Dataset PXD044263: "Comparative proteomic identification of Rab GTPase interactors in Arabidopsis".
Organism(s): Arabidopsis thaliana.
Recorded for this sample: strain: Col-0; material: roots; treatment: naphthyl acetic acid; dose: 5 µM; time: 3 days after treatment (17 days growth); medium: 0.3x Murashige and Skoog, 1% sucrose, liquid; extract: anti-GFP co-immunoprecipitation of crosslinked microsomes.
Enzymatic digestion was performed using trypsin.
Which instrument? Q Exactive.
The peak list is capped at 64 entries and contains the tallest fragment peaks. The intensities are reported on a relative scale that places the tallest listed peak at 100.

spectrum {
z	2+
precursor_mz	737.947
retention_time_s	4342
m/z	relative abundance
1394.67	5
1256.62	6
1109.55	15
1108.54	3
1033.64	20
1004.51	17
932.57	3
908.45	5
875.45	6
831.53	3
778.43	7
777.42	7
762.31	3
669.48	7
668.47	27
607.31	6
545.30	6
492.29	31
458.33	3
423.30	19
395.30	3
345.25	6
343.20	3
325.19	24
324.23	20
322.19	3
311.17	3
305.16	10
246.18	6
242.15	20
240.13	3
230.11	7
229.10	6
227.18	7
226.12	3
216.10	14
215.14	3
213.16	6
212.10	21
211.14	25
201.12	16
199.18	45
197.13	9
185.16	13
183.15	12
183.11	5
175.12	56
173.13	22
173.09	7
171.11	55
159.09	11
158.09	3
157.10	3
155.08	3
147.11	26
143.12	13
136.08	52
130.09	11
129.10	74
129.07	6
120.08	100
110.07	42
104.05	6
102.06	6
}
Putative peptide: LGATVTTYPLLVVK (prob. 0.99)
Elemental formula: C70H119N15O19
Theoretical neutral mass: 1473.8807 Da
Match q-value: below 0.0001
Peak assignments: y(1)-H2O at 129.10, y(1)-NH3 at 130.09, immonium Y at 136.08, a(2) at 143.12, y(1) at 147.11, b(2) at 171.11, int GAT-H2O at 212.10, int GAT at 230.11, b(3) at 242.15, y(2) at 246.18, int PLL at 324.23, b(4)-H2O at 325.19, b(4) at 343.20, y(3) at 345.25, int PLLV at 423.30, y(4) at 458.33, y(6) at 668.47, y(7) at 831.53, y(8) at 932.57, y(9) at 1033.64